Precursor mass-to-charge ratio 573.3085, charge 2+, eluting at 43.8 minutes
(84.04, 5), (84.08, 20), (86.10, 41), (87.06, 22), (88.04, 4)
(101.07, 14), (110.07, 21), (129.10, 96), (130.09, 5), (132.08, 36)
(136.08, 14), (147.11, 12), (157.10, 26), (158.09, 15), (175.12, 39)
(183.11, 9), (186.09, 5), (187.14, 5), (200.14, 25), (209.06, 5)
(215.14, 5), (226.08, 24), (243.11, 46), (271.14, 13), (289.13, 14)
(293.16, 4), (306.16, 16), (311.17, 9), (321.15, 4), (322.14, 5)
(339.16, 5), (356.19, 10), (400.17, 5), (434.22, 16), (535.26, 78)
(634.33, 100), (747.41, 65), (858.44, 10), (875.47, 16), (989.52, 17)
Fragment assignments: 175.12 [y1], 306.16 [y2], 434.22 [y3], 535.26 [y4], 634.33 [y5], 747.41 [y6], 875.47 [y7], 989.52 [y8], 157.10 [b2], 271.14 [b3], 158.09 [y1-NH3], 289.13 [y2-NH3], 858.44 [y7-NH3], 129.10 [a2], 243.11 [internal-NQ], 356.19 [internal-NQL], 84.04 [immonium Q-NH3], 86.10 [immonium L/I], 87.06 [immonium N], 101.07 [immonium Q]
Putative IDs:
1. GVNQLVTQMR: firm, 99%
Mods: none
Formula: C47H84N16O15S
Calculated mass: 1144.6023 Da
Mass error: +0.1 ppm
Intensity explained: 75%
Order not shown by the fragments: G1-V2

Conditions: Organism of origin: Hyphomicrobium sp. MC8b. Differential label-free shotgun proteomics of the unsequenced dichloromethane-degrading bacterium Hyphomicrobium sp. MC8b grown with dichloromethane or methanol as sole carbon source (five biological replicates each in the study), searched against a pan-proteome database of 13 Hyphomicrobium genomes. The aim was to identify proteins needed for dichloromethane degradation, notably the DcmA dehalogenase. The sample: strain: MC8b; material: cells; medium: mineral minimal medium; time: exponential phase; genome: PRJEB40967. Cleaved with trypsin. MS used: Q Exactive HF.